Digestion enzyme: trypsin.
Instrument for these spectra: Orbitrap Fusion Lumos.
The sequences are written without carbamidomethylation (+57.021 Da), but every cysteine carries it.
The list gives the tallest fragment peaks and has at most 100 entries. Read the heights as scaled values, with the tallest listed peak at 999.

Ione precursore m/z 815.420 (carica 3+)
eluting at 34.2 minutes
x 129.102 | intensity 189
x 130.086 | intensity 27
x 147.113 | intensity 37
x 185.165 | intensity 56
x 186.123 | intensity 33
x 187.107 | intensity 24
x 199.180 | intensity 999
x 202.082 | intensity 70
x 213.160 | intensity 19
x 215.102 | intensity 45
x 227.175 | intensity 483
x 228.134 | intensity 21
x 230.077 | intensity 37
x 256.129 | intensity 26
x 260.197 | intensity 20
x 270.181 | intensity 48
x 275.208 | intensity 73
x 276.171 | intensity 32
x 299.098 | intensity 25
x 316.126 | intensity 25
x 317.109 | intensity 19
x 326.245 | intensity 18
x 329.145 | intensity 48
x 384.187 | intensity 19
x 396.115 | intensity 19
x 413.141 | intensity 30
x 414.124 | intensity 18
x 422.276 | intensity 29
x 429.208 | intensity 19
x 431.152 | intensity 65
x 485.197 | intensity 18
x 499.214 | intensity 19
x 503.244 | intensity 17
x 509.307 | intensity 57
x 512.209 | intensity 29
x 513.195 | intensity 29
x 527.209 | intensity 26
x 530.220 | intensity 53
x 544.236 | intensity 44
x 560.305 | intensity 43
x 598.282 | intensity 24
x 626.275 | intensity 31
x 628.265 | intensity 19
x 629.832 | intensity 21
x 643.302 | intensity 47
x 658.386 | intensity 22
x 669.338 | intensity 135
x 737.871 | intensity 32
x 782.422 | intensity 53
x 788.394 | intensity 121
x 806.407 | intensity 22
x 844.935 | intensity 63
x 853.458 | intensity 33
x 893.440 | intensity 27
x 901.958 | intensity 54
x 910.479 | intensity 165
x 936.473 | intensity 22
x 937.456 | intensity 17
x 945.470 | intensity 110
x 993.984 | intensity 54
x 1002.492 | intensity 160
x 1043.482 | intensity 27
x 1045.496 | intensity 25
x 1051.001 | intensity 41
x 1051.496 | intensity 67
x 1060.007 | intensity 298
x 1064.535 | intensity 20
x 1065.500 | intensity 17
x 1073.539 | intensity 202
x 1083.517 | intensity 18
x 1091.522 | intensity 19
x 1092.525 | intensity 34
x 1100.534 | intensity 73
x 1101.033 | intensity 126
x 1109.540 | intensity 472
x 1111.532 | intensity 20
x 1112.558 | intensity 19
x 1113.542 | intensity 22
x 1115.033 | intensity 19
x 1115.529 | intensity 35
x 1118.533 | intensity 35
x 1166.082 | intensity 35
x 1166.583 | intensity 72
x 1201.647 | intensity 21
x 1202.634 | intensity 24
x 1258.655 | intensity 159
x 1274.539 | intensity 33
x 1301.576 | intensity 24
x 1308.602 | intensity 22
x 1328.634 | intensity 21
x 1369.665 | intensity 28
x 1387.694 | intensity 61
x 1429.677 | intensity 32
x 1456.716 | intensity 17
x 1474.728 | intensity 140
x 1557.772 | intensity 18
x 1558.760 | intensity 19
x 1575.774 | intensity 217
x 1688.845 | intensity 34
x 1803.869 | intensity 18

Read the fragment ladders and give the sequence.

The precursor at m/z 815.420, charge 3+, has a neutral mass of 2443.238 Da.

y series (read from the C-terminus; start 19.018, water plus a proton):
y1 147.113: +128.095 = K
y2 275.208: +128.095 = K
y3 422.276: +147.068 = F
y4 509.307: +87.031 = S
y5 669.338: +160.031 = C(+57.02)
y6 782.422: +113.084 = L/I
y7 853.458: +71.036 = A
y8 910.479: +57.021 = G
y9 1073.539: +163.060 = Y
y10 1201.647: +128.108 = K
y11 1258.655: +57.008 = G
y12 1387.694: +129.039 = E
y13 1474.728: +87.034 = S
y14 1575.774: +101.046 = T
From the last y ion to the whole peptide (MH+): 868.47 = a stretch of undetermined residues

The b-ion series, read from the N-terminus, with a start of 1.007 (one proton):
b2 227.175: +226.168 = possibly L/I + L/I
b3 326.245: +99.070 = V

Joining the ladders at b 326.245 and y 1575.774: 543.23 = a stretch of undetermined residues

Together the steps give <226.168>V<543.23>TSEGKYGALCSFKK, with each open stretch written as its mass. L = Leu or Ile.

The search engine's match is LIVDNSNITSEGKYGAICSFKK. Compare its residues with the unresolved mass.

226.168: LI, 226.168 by calculation
543.23: DNSNI, 543.229 by calculation
The peptide's calculated mass is 2443.242 Da.

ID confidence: 0.99
Peak identities:
129.102,y1-H2O
130.086,y1-NH3
147.113,y1
185.165,IV-CO internal
186.123,GK internal
187.107,VD-CO internal
199.180,a2
202.082,NS internal
213.160,IV internal
215.102,VD internal
227.175,b2
228.134,NI internal
230.077,DN internal
275.208,y2
276.171,FK internal
299.098,DNS-H2O internal
316.126,NSN internal
317.109,DNS internal
326.245,b3
329.145,VDN internal
422.276,y3
429.208,NSNI internal
431.152,DNSN internal
509.307,y4
629.832,y11^2
669.338,y5
737.871,y13^2
782.422,y6
788.394,y14^2
844.935,y15^2
853.458,y7
901.958,y16^2
910.479,y8
936.473,y17-H2O^2
945.470,y17^2
993.984,y18-NH3^2
1002.492,y18^2
1051.001,y19-H2O^2
1051.496,y19-NH3^2
1060.007,y19^2
1073.539,y9
1100.534,y20-H2O^2
1101.033,y20-NH3^2
1109.540,y20^2
1166.082,y21^2
1166.583,y21^2 iso1
1201.647,y10
1258.655,y11
1387.694,y12
1456.716,y13-H2O
1474.728,y13
1557.772,y14-H2O
1558.760,y14-NH3
1575.774,y14